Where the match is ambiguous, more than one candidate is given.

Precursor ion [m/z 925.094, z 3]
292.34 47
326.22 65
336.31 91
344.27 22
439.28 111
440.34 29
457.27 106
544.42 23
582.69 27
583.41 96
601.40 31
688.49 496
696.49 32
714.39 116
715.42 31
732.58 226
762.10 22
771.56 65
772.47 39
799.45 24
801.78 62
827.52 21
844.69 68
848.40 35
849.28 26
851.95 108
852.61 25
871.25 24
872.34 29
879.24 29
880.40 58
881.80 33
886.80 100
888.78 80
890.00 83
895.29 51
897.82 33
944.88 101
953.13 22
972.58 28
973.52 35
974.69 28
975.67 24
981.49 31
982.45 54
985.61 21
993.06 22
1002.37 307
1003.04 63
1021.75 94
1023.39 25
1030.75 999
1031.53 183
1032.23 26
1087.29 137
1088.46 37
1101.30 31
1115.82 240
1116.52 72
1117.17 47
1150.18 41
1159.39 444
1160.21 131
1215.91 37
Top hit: [+42.0106]-AETLSGLGDSGAAGAAALSS[+79.9663]ASSETGTRR
Reliability: 25%
Could also be: [+42.0106]-AETLSGLGDSGAAGAAALS[+79.9663]SASSETGTRR - 25%; [+42.0106]-AETLSGLGDSGAAGAAALSSAS[+79.9663]SETGTRR - 15%; [+42.0106]-AETLSGLGDSGAAGAAALSSASS[+79.9663]ETGTRR - 10%
The site of the modification is ambiguous.
Fragment matches (best match): 344.27 (b3) | 439.28 (b4-H2O) | 440.34 (b4-H2O isotope) | 457.27 (b4) | 544.42 (b5) | 583.41 (b6-H2O) | 601.40 (b6) | 688.49 (y14-H3PO4++) | 696.49 (b7-H2O) | 714.39 (b7) | 715.42 (b7 isotope) | 771.56 (b8) | 772.47 (b8 isotope) | 801.78 (y16++) | 851.95 (y19-H3PO4++) | 886.80 (b9) | 944.88 (y20++) | 953.13 (y21-H3PO4++) | 973.52 (b10) | 1002.37 (y21++) | 1021.75 (y22-H2O++) | 1030.75 (y22++ or b11) | 1087.29 (y23++) | 1115.82 (y24++) | 1159.39 (y25++) | 1215.91 (y26++)

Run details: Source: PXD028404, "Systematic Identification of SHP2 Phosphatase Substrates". Sampled organism(s): Homo sapiens. Recorded for this sample: strain: HEK293 SHP2 knockout; material: cells; genotype: wild-type SHP2; treatment: EGF; extract: global, PT66 phosphotyrosine antibody and PolyMAC enrichment. The digest was prepared with trypsin. Fragmentation was carried out by CID, with LTQ Orbitrap Velos as the instrument. Fragment masses are of low resolution, good to about 0.5 m/z.